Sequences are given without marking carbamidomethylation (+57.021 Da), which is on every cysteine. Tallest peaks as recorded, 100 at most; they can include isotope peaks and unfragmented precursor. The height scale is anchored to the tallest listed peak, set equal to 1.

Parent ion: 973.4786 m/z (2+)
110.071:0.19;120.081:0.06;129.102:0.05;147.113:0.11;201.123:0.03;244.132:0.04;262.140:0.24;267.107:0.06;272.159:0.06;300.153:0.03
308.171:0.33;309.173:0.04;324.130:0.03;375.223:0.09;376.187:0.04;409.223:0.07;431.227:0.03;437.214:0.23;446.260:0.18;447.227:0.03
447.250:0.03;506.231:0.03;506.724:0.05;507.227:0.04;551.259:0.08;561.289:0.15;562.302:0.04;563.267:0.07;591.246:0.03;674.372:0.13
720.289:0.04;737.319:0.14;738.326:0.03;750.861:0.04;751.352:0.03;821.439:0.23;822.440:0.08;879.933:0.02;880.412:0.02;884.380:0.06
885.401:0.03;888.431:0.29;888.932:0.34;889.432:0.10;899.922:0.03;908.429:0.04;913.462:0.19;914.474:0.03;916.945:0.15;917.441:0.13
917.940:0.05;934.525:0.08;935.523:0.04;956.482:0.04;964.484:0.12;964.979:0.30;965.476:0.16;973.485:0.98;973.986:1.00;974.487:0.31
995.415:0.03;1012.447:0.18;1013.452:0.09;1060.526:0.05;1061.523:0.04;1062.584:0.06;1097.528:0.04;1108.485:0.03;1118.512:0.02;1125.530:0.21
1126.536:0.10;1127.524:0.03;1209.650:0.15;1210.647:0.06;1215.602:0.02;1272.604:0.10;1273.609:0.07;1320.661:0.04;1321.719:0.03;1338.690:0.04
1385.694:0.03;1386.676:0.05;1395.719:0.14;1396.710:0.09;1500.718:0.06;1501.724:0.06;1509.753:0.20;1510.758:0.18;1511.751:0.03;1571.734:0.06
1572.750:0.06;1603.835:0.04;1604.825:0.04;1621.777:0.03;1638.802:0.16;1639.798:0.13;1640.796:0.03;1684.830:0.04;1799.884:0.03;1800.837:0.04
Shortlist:
- IGHENGEFQIFLDALDK (90%)
Mods: none | Formula: C88H132N22O28 | Precursor mass error: -8.0 ppm | Intensity explained: 88% | Backbone bonds with an ion: 16 of 16 | Measured neutral mass: 1944.943 Da | Order taken from the database: none
Fragment assignments: 110.071 = Imm-H | 120.081 = Imm-F | 129.102 = y1-H2O+ | 147.113 = y1+ | 244.132 = y2-H2O+ | 262.140 = y2+ | 267.107 = internal HE | 300.153 = internal LDA | 308.171 = b3+ | 309.173 = b3+ 13C | 324.130 = internal GHE | 375.223 = y3+ | 376.187 = internal FLD | 437.214 = b4+ | 446.260 = y4+ | 447.227 = internal FLDA | 506.724 = b9++ | 507.227 = b9++ 13C | 551.259 = b5+ | 561.289 = y5+ | 563.267 = b10++ | 591.246 = b6-NH3+ | 674.372 = y6+ | 720.289 = b7-NH3+ | 737.319 = b7+ | 738.326 = b7+ 13C | 750.861 = b13++ | 821.439 = y7+ | 822.440 = y7+ 13C | 884.380 = b8+ | 888.431 = y15++ | 888.932 = y15++ 13C | 889.432 = y15++ 13C2 | 908.429 = y16-NH3++ | 916.945 = y16++ | 917.441 = y16++ 13C | 917.940 = y16++ 13C2 | 934.525 = y8+ | 935.523 = y8+ 13C | 964.484 = parent-H2O++ | 964.979 = parent-NH3++ | 965.476 = parent-NH3++ 13C | 973.485 = parent++ | 973.986 = parent++ 13C | 974.487 = parent++ 13C2 | 995.415 = b9-NH3+ | 1012.447 = b9+ | 1013.452 = b9+ 13C | 1062.584 = y9+ | 1125.530 = b10+ | 1126.536 = b10+ 13C | 1209.650 = y10+ | 1210.647 = y10+ 13C | 1272.604 = b11+ | 1273.609 = b11+ 13C | 1338.690 = y11+ | 1385.694 = b12+ | 1395.719 = y12+ | 1500.718 = b13+ | 1501.724 = b13+ 13C | 1509.753 = y13+ | 1510.758 = y13+ 13C | 1511.751 = y13+ 13C2 | 1571.734 = b14+ | 1572.750 = b14+ 13C | 1621.777 = y14-NH3+ | 1638.802 = y14+ | 1639.798 = y14+ 13C | 1640.796 = y14+ 13C2 | 1684.830 = b15+

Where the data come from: Sample origin: Homo sapiens. The protein sample was treated with trypsin for digestion. How were the ions fragmented? By HCD.